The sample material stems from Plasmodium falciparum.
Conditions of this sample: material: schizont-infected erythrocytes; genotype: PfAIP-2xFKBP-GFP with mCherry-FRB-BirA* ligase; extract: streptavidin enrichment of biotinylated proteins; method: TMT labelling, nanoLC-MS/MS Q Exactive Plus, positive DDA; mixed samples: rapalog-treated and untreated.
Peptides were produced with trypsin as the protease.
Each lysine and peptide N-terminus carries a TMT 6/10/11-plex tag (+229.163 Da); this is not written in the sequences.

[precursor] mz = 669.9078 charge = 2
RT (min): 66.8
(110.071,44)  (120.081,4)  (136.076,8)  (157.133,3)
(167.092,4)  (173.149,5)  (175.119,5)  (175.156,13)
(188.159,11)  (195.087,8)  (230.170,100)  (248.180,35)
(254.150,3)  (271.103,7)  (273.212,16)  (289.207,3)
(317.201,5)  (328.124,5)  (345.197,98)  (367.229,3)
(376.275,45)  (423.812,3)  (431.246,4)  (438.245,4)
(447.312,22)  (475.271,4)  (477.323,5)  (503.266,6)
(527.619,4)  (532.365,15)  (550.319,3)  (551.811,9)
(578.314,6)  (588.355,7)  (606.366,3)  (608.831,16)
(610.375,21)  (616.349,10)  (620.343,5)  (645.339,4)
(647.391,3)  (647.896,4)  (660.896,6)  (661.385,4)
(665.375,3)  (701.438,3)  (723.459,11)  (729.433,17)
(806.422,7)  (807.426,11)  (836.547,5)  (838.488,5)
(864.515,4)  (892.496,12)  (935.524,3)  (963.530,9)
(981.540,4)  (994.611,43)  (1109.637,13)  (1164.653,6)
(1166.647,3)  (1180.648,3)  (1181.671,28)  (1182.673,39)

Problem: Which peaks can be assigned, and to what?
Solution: 136.076 = imm Y, 230.170 = intact tag, 317.201 = a1+, 345.197 = b1+, 376.275 = y1+, 447.312 = y2+, 475.271 = a3+, 503.266 = b3+, 588.355 = a4+, 610.375 = y3+, 616.349 = b4+, 660.896 = precursor-H2O++, 661.385 = precursor-NH3++, 701.438 = a5+, 723.459 = y4+, 729.433 = b5+, 836.547 = y5+, 892.496 = b6+, 963.530 = b7+, 994.611 = y7+

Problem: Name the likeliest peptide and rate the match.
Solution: N[Deamidated]GTLLYAK
Reliability: 99%

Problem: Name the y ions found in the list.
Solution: y1, y2, y3, y4, y5 and y7.

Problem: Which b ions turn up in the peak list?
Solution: b1, b3, b4, b5, b6 and b7.

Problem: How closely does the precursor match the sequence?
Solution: Using the theoretical m/z of 669.9053, one obtains an error of +3.7 ppm.

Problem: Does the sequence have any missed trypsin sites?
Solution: None present.